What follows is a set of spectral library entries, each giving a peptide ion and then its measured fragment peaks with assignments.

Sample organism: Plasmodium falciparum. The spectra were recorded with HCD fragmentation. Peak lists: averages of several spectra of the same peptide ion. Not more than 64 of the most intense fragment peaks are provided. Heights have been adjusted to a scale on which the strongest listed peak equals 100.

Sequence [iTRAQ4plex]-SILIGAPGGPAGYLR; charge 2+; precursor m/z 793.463
(887.4728 100) [y9]
(458.3094 96) [b3]
(345.2251 71) [b2]
(1015.5314 67) [y11]
(430.3144 54) [a3]
(628.4150 51) [b5]
(232.1401 43) [b1]
(571.3925 31) [b4]
(291.2147 21)
(958.5090 19) [y10]
(145.1076 18) [intact tag]
(699.4514 17) [b6]
(317.2303 15) [a2]
(784.3575 14)
(1128.6158 14) [y12]
(783.8571 12)
(543.3994 12) [a4]
(204.1448 12) [a1]
(870.4493 12) [y9-17]
(136.0757 12) [Y immonium]
(771.3690 11)
(214.1290 11)
(600.2789 10)
(770.8651 10)
(344.2422 9)
(132.0808 9)
(559.7532 8)
(388.2675 8)
(572.2837 8)
(437.2147 8) [internal PGGPAG]
(790.4206 7) [y8]
(130.0652 7)
(327.2141 7) [b2-18]
(676.3806 7) [y6]
(827.4396 7)
(651.3977 7)
(159.0916 6)
(127.0866 6) [internal PG-28]
(508.2869 5) [y4]
(733.3954 5) [y7]
(552.3282 5)
(343.2192 5)
(577.7866 5)
(187.0865 5)
(380.1934 5) [internal PGGPA]
(456.3058 5)
(650.3284 5)
(713.3586 4)
(404.2991 4)
(675.3390 4)
(588.3082 4)
(405.2576 4)
(428.3083 4)
(170.0594 4)
(454.2784 4)
(158.0918 4) [y1-17]
(212.1021 4) [internal PGG]
(659.3513 4) [y6-17]
(716.3721 4) [y7-17]
(835.3688 3)
(1241.7014 3) [y13]
(110.0707 3)
(683.4183 3)
(155.0811 3) [internal PG]
Estimated confidence: 99%

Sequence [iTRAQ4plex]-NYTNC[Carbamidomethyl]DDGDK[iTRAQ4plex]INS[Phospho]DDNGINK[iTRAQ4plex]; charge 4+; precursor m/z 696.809
(405.2591 100) [y2]
(291.2154 58) [y1]
(676.7598 35)
(145.1078 24) [intact tag]
(136.0762 24) [Y immonium]
(676.9601 21)
(388.2325 21) [y2-17]
(575.3661 20) [y4]
(736.3250 18) [b10(2+)]
(637.3095 18) [b4]
(244.0939 17)
(677.1617 17)
(133.0612 15)
(259.1526 14) [b1]
(809.9247 14)
(422.2171 13) [b2]
(518.3437 13) [y3]
(102.0554 13)
(228.1819 13)
(809.6738 12)
(505.2549 11) [b3-18]
(110.0717 11)
(129.1028 11)
(226.0833 11)
(676.5591 10)
(228.1352 10) [internal IN]
(133.0435 10) [C(cam) immonium]
(792.8640 10) [b11(2+)]
(231.0984 9)
(230.0781 9) [internal DN]
(673.3628 9)
(677.3616 9)
(388.2697 9)
(461.3206 9)
(523.2661 8) [b3]
(143.1184 8)
(216.0988 8) [internal TN]
(763.8256 8)
(687.7177 8)
(649.3362 8)
(185.0564 8)
(225.1243 7)
(229.0939 7)
(809.4238 7)
(849.8903 7) [b12(2+)]
(301.1989 7)
(404.3009 6)
(184.0725 6)
(212.0672 6)
(403.2560 6)
(245.0776 6)
(982.5135 6)
(175.1197 6)
(378.2487 6)
(660.8221 6)
(187.0722 6)
(147.1133 6)
(673.1590 6)
(414.1266 6)
(660.3170 6)
(200.1402 5) [internal IN-28]
(673.5553 5)
(727.8153 5) [b10-17(2+)]
(912.3600 5) [b6]
Estimated confidence: 99%

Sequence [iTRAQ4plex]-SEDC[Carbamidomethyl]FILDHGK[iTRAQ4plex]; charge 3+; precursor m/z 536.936
(291.2157 100) [y1]
(348.2373 87) [y2]
(485.2966 58) [y3]
(362.2527 45)
(636.2439 41) [b4]
(145.1088 37) [intact tag]
(783.3130 35) [b5]
(476.2124 32) [b3]
(600.3241 30) [y4]
(232.1362 29)
(110.0716 29) [H immonium]
(243.1518 24) [y3(2+)]
(713.4076 23) [y5]
(545.2339 22)
(136.0760 22)
(388.2313 19)
(592.3429 19)
(390.2850 18)
(505.3108 16)
(404.3003 16)
(692.3026 14)
(896.3973 12) [b6]
(299.0625 11)
(755.3171 11) [a5]
(301.1994 10)
(281.0519 10)
(246.1930 10)
(530.9361 9) [parent-18(3+)]
(493.2389 8)
(228.1830 8)
(230.1996 8)
(405.2600 7)
(253.0939 7) [internal DH]
(175.1190 7)
(402.2489 7)
(420.2591 7)
(388.2689 6)
(582.3112 6) [y4-18]
(156.0775 6)
(608.2475 6) [a4]
(501.3164 6)
(139.0502 5)
(415.0382 5)
(502.2684 5)
(183.1492 5)
(432.2207 5)
(518.3446 5)
(445.2903 5)
(454.2788 5)
(515.2949 5)
(274.1881 5) [y1-17]
(545.3088 5)
(732.8509 4)
(826.4942 4) [y6]
(167.0813 4)
(744.4026 4)
(346.2360 4)
(181.0608 4)
(483.7415 4)
(185.0556 4)
(378.2477 3)
(695.3943 3) [y5-18]
(183.1126 3)
(163.1190 3)
Estimated confidence: 99%

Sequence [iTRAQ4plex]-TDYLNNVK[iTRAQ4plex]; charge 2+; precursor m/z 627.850
(291.2174 100) [y1]
(361.1873 68) [b2]
(145.1090 37) [intact tag]
(524.2526 32) [b3]
(110.0723 29)
(390.2870 25) [y2]
(136.0769 24) [Y immonium]
(218.1633 20) [a1]
(618.3763 18) [y4]
(496.2574 18) [a3]
(504.3313 16) [y3]
(228.1844 13)
(246.1586 13) [b1]
(301.2020 12)
(229.0950 12) [internal NN]
(637.3379 11) [b4]
(127.0877 11)
(751.3809 10) [b5]
(731.4615 10) [y5]
(1110.6014 9)
(601.3492 8) [y4-17]
(380.1485 7)
(865.4261 6) [b6]
(212.0684 6)
(129.1034 6)
(246.1948 6)
(894.5259 6) [y6]
(175.1205 5)
(609.3433 5) [a4]
(326.1883 5)
(184.0733 5)
(228.1365 5) [internal LN]
(487.3044 5) [y3-17]
(173.0572 4)
(342.1800 4) [internal LNN]
(163.1198 4)
(217.0839 4)
(279.0999 4) [internal DY]
(1093.5792 4)
(1009.5520 4) [y7]
(249.1619 4)
(405.2620 4)
(289.1987 3)
(251.1047 3) [internal DY-28]
(230.0793 3)
(402.2502 3)
(280.1815 3)
(584.3217 3)
(133.0444 3)
(400.2714 3)
(459.3094 3)
(388.2350 3)
(420.2622 3)
(563.4188 3)
(328.1643 3) [internal NNV]
(877.5012 3) [y6-17]
(158.0574 3)
(186.1253 3)
(241.0840 2)
(226.0843 2)
(343.1765 2) [b2-18]
(145.0622 2)
(202.0840 2)
(143.0828 2)
Estimated confidence: 99%